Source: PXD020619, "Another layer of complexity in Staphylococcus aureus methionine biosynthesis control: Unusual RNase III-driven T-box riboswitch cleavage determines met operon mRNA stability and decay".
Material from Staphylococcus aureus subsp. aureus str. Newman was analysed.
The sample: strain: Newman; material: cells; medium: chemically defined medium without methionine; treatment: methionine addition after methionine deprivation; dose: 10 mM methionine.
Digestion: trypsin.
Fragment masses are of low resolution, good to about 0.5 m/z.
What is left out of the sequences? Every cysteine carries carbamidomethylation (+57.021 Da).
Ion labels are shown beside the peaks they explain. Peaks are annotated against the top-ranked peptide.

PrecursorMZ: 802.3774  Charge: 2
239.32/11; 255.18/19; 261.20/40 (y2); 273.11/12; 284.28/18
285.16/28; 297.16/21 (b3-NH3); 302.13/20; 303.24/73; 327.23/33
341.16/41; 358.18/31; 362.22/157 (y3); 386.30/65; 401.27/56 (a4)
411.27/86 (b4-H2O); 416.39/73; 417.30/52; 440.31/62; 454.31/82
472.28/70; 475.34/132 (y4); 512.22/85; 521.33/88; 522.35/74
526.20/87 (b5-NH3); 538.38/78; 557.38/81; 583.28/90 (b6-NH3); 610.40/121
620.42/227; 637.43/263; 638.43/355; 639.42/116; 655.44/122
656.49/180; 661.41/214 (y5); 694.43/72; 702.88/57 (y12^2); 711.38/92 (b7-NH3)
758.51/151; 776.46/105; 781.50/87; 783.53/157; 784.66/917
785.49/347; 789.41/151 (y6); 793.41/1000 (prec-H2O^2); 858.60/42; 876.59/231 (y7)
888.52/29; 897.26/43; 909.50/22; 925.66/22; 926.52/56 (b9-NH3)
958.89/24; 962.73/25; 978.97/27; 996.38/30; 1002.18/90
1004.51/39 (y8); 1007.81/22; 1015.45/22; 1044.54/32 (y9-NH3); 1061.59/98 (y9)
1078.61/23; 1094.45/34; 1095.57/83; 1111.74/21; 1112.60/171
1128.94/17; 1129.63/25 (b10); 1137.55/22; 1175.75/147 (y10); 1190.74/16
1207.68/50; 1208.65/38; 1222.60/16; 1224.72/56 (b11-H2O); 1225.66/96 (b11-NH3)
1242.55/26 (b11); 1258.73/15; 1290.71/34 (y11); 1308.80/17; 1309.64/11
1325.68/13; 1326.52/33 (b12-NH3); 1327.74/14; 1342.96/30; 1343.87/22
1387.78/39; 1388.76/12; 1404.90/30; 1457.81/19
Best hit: QANDNGQSQWITNK
Reliability: 99%
Mods: none; Precursor error: +1.0 ppm; Matched intensity: 36%; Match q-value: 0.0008; Protein match: Riboflavin biosynthesis protein RibD (ribD, A0A0H3K8V2); Precursor neutral mass: 1602.740 Da